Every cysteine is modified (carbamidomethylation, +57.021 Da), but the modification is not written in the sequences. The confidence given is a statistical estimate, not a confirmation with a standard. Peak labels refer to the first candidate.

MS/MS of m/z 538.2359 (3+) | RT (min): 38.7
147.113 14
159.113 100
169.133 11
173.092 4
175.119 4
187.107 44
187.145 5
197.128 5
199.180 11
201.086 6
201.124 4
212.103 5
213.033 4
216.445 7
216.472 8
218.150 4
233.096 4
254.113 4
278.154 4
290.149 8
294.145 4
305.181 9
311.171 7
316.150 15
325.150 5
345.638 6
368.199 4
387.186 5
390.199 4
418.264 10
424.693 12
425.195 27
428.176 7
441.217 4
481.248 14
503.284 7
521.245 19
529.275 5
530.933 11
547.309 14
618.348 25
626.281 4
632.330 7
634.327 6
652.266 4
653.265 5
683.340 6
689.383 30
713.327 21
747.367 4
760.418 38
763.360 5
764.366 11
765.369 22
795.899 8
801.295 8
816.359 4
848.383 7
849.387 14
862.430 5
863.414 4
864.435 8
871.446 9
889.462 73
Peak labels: y1 147.113, y2 278.154, y3 441.217, y6 713.327, b6 801.295
Top hit: SWHDM(ox)QVSNAYMK (0.90)
PTMs: oxidation on M5; Theoretical neutral mass: 1611.6810 Da; Bond coverage: 5 of 12; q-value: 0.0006; Source protein: TPD52 like 2 (TPD52L2, A0A3Q1MQD7); Position in protein: 96-108; Species: Bos taurus; Measured neutral mass: 1611.686 Da; Stretches of unproven order: S1-Q6, S8-A10
Probable second peptide in the scan: SVEAAAELSAK/2 at m/z 538.28, with b2 187.107, y2 218.150, y3 305.181, b3 316.150, b4 387.186, y4 418.264, y5 547.309, y6 618.348, y7 689.383, y8 760.418, y9 889.462

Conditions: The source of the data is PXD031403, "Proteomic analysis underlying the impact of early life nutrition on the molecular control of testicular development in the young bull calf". The origin of the sample is Bos taurus. Sample details: material: testes parenchyma. Protease: trypsin. Recorded with HCD fragmentation (instrument: Q Exactive).